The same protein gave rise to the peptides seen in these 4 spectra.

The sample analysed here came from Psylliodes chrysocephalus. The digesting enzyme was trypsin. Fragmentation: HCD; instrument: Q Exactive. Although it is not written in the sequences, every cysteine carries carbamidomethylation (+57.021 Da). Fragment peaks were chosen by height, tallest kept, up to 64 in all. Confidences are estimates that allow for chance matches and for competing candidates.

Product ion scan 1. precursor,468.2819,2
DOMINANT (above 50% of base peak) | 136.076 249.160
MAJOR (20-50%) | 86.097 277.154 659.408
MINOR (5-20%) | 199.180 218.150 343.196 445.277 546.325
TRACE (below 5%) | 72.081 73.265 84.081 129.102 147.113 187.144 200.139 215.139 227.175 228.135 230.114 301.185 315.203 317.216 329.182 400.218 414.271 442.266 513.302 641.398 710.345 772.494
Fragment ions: Imm-V at 72.081, Imm-K-NH3 at 84.081, Imm-L/I at 86.097, y1-H2O at 129.102, Imm-Y at 136.076, y1 at 147.113, int LT-CO at 187.144, int IL-CO at 199.180, y2-H2O at 200.139, int LT at 215.139, y2 at 218.150, int IL at 227.175, int GAV at 228.135, int TGA at 230.114, a2 at 249.160, b2 at 277.154, y3 at 317.216, int TGAV at 329.182, int LTGA at 343.196, y5 at 445.277, y6 at 546.325, y7-H2O at 641.398, y7 at 659.408, y8 at 772.494
Match: YILTGAVAK [99%]

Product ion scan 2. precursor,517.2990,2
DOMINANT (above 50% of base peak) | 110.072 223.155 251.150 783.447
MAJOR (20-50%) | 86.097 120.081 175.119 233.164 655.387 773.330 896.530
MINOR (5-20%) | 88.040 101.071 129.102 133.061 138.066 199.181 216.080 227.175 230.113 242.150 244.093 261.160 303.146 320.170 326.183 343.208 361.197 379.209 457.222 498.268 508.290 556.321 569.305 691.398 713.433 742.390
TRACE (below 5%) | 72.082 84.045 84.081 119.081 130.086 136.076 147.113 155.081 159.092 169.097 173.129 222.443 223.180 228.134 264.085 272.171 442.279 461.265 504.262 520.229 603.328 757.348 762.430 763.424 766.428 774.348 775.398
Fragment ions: Imm-V at 72.082, Imm-Q-NH3 at 84.045, Imm-L/I at 86.097, Imm-Q at 101.071, Imm-H at 110.072, int PA at 169.097, y1 at 175.119, a2 at 223.155, int QV at 228.134, int LQ at 242.150, b2 at 251.150, y3-NH3 at 326.183, y3 at 343.208, b3-H2O at 361.197, b3 at 379.209, y4 at 442.279, p-H2O++ at 508.290, y5 at 556.321, y6 at 655.387, y7-NH3 at 766.428, y7 at 783.447, y8 at 896.530
Match: HLQVNVPAR [99%]

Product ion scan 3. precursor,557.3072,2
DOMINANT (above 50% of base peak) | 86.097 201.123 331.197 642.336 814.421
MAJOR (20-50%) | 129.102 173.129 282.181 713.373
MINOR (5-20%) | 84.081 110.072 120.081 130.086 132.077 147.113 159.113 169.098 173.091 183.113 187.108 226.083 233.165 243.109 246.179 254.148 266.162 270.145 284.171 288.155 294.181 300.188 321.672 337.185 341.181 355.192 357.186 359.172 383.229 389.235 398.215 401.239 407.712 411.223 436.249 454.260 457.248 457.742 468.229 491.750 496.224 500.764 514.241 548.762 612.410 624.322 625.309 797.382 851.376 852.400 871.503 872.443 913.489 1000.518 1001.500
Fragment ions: Imm-K-NH3 at 84.081, Imm-L/I at 86.097, Imm-H at 110.072, Imm-F at 120.081, y1-H2O at 129.102, y1-NH3 at 130.086, y1 at 147.113, int SV-CO at 159.113, int AP at 169.098, int TA at 173.091, a2 at 173.129, b2-H2O at 183.113, int SV at 187.108, b2 at 201.123, y2-H2O at 266.162, int TAP at 270.145, b3-H2O at 282.181, y2 at 284.171, int SVT at 288.155, b3 at 300.188, y5++ at 321.672, y6++ at 357.186, int PFN at 359.172, b4-H2O at 383.229, y3 at 398.215, b4 at 401.239, y7++ at 407.712, y8++ at 457.248, y9++ at 500.764, y5-NH3 at 625.309, y5 at 642.336, y6 at 713.373, y7 at 814.421, y8 at 913.489, y9 at 1000.518
Match: LSVTAPFNHK [99%]

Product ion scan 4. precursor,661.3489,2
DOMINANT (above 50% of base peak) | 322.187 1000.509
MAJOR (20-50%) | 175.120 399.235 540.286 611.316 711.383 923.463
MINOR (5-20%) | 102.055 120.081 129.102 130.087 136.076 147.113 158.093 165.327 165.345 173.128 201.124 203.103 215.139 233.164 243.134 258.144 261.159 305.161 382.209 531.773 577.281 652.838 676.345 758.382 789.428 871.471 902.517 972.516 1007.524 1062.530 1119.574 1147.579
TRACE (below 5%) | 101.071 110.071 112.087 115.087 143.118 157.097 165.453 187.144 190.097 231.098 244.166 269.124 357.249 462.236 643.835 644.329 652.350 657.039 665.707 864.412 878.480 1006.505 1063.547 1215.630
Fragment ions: Imm-E at 102.055, Imm-R-NH3 at 112.087, Imm-F at 120.081, y1-NH3 at 158.093, y1 at 175.120, a2 at 215.139, int FI-CO at 233.164, b2 at 243.134, int FI at 261.159, y2-NH3 at 305.161, y2 at 322.187, b3-NH3 at 382.209, b3 at 399.235, y7++ at 462.236, y8-NH3++ at 531.773, y8++ at 540.286, b5 at 611.316, p-H2O++ at 652.350, p-NH3++ at 652.838, y5 at 711.383, b6 at 758.382, b7 at 871.471, y7 at 923.463, a8 at 972.516, b8 at 1000.509, y8-NH3 at 1062.530, b9 at 1147.579
Match: LERPDFIEFR [99%]

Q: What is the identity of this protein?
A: Vitellogenin (PSYICH_LOCUS4678, A0A9P0GB72).